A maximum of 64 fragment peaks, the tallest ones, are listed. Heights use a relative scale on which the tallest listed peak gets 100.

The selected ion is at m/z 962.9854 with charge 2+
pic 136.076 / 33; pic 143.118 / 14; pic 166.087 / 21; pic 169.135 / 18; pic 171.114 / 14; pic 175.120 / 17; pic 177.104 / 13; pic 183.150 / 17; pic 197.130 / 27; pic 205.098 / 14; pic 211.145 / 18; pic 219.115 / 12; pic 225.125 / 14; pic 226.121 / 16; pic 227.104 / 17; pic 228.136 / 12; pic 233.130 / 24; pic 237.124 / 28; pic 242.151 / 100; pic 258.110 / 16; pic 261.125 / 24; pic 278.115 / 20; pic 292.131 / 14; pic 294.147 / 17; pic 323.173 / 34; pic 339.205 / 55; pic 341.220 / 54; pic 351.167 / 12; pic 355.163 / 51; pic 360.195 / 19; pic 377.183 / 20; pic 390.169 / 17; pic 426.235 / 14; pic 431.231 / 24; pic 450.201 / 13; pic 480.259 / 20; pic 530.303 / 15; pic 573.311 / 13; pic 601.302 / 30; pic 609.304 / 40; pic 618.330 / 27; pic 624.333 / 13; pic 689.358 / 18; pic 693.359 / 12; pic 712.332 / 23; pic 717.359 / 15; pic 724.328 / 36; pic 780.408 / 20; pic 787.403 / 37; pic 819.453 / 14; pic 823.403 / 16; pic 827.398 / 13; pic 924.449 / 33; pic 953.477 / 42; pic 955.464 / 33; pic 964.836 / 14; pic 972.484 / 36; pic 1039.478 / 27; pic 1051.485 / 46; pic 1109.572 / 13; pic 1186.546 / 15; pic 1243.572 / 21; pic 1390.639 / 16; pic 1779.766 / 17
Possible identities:
#1 LQVYNPEQPLQSSGFAF (strong, 90%)
Elemental formula: C89H129N21O27
Calculated mass: 1923.9367 Da
Error: +10.2 ppm
Backbone bonds with an ion: 6 of 16
Protein: Hemelipoglycoprotein, putative (IscW_ISCW021709, B7Q406)
Precursor neutral mass: 1923.956 Da
Peptide ends: one end was not made by the enzyme
Labelled peaks:
mz,ion
242.151,b2
339.205,QPL internal
341.220,b3
355.163,PEQ internal
953.477,y9
972.484,b8
136.076,Imm-Y
955.464,b8-17
601.302,b5-17
237.124,y2
618.330,b5
166.087,y1
377.183,VYN internal
292.131,SGF internal
225.125,b2-17
426.235,PLQS internal
827.398,b7-17
219.115,y2-18
693.359,PEQPLQ internal

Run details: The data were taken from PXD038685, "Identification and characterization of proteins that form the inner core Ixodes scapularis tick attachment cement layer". The study's record names Ixodes scapularis and Oryctolagus cuniculus. The protease used was trypsin. For these measurements the instrument was Q Exactive HF.